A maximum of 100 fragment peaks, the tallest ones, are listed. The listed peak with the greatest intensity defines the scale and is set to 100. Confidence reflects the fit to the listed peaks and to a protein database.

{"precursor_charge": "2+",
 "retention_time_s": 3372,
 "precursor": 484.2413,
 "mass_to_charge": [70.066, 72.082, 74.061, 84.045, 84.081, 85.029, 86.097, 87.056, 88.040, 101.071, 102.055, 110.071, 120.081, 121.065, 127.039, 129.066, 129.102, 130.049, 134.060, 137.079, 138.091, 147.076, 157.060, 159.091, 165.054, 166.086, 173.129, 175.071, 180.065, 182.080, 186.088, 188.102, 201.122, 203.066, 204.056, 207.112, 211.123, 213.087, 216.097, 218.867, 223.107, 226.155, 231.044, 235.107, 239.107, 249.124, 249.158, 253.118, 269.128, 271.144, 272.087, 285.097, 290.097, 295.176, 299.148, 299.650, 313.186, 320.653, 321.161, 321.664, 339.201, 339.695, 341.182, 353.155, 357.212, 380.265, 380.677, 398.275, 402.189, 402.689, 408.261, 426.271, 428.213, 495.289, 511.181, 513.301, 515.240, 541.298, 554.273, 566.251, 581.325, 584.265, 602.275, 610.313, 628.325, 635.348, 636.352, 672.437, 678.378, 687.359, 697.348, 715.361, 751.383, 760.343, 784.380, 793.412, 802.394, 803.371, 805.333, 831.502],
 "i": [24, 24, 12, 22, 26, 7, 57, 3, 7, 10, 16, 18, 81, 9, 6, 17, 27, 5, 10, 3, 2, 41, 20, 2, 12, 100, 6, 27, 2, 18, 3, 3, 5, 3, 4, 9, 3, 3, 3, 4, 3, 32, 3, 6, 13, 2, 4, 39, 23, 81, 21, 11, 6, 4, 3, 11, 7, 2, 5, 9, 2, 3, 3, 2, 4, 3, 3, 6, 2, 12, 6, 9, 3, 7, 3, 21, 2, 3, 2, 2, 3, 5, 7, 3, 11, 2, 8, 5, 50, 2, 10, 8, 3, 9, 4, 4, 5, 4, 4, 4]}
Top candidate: SSDPKSISF
Match confidence: 99%
Modifications: none | Elemental formula: C42H66N10O16 | Mass error: +2.3 ppm | Intensity explained: 55% | Cleavages seen: 7 of 8 | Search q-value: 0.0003 | Residues the ladder does not order: none
Explained peaks: 70.066 immonium P | 84.081 immonium K-NH3 | 86.097 immonium L/I | 88.040 immonium D | 120.081 immonium F | 147.076 a2 | 157.060 b2-H2O | 166.086 y1 | 173.129 internal-SI-CO | 175.071 b2 | 201.122 internal-SI | 203.066 internal-SD | 213.087 internal-DP | 226.155 internal-PK | 235.107 y2-H2O | 249.124 b5-H2O++ | 253.118 y2 | 272.087 b3-H2O | 290.097 b3 | 295.176 internal-PKS-H2O | 313.186 internal-PKS | 339.695 y6++ | 341.182 internal-DPK | 426.271 internal-PKSI | 428.213 internal-SDPK | 513.301 internal-PKSIS | 515.240 b5 | 581.325 y5 | 584.265 b6-H2O | 602.275 b6 | 678.378 y6 | 697.348 b7-H2O | 715.361 b7 | 784.380 b8-H2O | 793.412 y7 | 802.394 b8

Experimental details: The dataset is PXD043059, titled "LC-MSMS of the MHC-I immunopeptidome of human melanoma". The specimen is from Homo sapiens. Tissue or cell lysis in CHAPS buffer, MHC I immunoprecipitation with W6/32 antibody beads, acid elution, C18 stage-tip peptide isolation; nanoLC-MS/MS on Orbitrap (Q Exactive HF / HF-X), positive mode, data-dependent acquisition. Digestion protocol: none (no protease).